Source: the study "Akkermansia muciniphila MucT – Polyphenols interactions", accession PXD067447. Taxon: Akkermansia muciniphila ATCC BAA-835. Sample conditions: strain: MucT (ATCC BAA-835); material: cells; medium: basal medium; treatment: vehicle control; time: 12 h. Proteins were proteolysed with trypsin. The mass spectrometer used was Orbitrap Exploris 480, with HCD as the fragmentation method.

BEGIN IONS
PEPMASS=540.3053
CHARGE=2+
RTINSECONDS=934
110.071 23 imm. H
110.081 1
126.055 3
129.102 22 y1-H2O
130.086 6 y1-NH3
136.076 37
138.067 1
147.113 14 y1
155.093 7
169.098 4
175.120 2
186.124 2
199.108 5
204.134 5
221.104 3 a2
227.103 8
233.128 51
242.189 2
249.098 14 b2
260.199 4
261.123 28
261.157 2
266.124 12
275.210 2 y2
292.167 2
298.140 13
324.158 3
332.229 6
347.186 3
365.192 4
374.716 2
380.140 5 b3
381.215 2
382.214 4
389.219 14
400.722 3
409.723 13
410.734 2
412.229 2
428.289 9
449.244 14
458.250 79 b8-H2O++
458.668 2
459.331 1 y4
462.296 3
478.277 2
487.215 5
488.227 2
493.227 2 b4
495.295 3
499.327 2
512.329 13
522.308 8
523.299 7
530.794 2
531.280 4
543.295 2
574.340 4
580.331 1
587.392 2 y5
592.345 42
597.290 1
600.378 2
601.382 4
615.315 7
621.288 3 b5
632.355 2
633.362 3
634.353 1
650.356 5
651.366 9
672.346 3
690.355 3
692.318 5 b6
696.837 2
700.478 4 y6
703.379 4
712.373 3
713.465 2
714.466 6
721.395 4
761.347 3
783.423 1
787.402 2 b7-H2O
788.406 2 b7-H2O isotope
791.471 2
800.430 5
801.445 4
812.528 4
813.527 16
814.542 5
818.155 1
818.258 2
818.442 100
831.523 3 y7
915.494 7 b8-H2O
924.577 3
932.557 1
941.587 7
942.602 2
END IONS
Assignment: (-17.03)-QHMLQAIKK (prob. 0.99)
Modified residues: cyclisation to pyroglutamate on the N-terminus
Elemental formula: C48H82N14O12S
Precursor mass error: +0.3 ppm
Explained intensity: 25%
Backbone bonds with an ion: 7 of 8
Measured neutral mass: 1078.596 Da
Order not fixed by the main ion series: Q1-H2
Probably co-isolated: HQVLTAPAIK, charge 2, m/z 539.32; its peaks: y2 260.199, b2 266.124, y4 428.289, y5 499.327, y6 600.378, y7 713.465, y8 812.528